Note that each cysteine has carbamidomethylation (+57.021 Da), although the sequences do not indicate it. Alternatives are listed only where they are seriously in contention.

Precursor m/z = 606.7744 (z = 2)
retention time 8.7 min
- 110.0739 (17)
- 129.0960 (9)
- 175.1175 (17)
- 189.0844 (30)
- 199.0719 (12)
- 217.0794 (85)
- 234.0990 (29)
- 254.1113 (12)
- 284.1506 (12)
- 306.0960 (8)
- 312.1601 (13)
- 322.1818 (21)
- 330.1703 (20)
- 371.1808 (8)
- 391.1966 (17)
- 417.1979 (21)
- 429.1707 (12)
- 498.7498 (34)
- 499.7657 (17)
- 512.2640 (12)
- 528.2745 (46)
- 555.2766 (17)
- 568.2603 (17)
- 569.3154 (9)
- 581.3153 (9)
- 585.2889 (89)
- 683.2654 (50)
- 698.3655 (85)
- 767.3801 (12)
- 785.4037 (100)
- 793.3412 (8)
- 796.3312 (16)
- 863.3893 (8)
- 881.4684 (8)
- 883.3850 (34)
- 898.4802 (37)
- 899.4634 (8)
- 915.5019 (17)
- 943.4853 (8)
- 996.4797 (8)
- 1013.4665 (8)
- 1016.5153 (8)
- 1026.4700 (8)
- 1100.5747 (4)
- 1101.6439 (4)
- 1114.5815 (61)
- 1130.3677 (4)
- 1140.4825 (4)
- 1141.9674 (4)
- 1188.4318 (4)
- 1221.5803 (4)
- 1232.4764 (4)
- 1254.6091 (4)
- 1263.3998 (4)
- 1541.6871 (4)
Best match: SELSLGHS[Phospho]FR (99%)
Theoretical neutral mass: 1211.5336 Da
Precursor mass error: +0.5 ppm
Intensity explained: 62%
Residues whose order the peaks leave open: S1-E2, G6-S8
Peak identities:
175.1175 y1
322.1818 y2
683.2654 y5
883.3850 y7
996.4797 y8
217.0794 b2
330.1703 b3
417.1979 b4
528.2745 y4-H3PO4
585.2889 y5-H3PO4
698.3655 y6-H3PO4
785.4037 y7-H3PO4
898.4802 y8-H3PO4
199.0719 b2-H2O
312.1601 b3-H2O
512.2640 b5-H2O
189.0844 a2
110.0739 imm. H

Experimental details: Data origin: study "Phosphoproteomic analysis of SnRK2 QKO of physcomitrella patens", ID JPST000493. Sample conditions: organism: Physcomitrella patens. Protease: trypsin. For these measurements the instrument was TripleTOF 5600.